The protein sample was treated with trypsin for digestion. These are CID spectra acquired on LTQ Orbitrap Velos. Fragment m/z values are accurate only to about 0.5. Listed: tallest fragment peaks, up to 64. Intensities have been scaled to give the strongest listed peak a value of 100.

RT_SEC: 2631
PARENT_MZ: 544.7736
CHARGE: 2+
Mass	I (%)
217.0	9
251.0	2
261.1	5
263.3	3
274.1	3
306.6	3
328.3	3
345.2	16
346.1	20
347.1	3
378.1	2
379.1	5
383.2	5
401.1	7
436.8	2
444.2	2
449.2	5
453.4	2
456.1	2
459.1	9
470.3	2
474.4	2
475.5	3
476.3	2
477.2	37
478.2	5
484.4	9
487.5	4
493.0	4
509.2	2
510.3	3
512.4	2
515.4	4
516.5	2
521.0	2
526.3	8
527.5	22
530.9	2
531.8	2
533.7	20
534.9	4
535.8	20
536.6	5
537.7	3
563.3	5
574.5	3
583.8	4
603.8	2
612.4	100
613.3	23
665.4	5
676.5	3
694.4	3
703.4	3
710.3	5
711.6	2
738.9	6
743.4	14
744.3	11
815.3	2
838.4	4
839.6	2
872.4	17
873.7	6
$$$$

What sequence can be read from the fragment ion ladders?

Precursor at m/z 544.7736 and 2+, hence neutral mass 1087.533 Da.

y series, read from the C-terminus, beginning at water plus a proton (19.018):
y2 274.1: +255.1 = perhaps R + V (order unknown)
y3 345.2: +71.1 = A
y4 444.2: +99.0 = V
y5 515.4: +71.2 = A
y6 612.4: +97.0 = P
y7 743.4: +131.0 = M
y8 872.4: +129.0 = E
Gap from the last y ion to MH+: 216.1 = perhaps D + T, or E + S (order unknown)

Reading from the N-terminal end, the b series starts at a proton (1.007):
b2 217.0: +216.0 = perhaps D + T, or E + S (order unknown)
b3 346.1: +129.1 = E
b4 477.2: +131.1 = M
b? 744.3: +267.1 = residues left unassigned
b? 815.3: +71.0 = A
The last b ion falls 255.2 short of MH+ minus water, which corresponds to perhaps R + V (order unknown)

What the steps support is [gap 216.0]EMPAVA[gap 255.1]; they leave the rest open.

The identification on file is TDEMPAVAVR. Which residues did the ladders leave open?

TD accounts for the 216.0 gap (calc. 216.075).
VR accounts for the 255.1 gap (calc. 255.170).
Total: 1087.533 Da calculated, 1087.533 Da from the precursor.

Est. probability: 99%
What each peak is:
274.1	y(2)
345.2	y(3)
444.2	y(4)
515.4	y(5)
612.4	y(6)
743.4	y(7)
872.4	y(8)
217.0	b(2)
346.1	b(3)
477.2	b(4)
744.3	b(7)
815.3	b(8)
459.1	b(4)-H2O
449.2	a(4)
535.8	precursor-H2O^2
478.2	b(4)+i
613.3	y(6)+i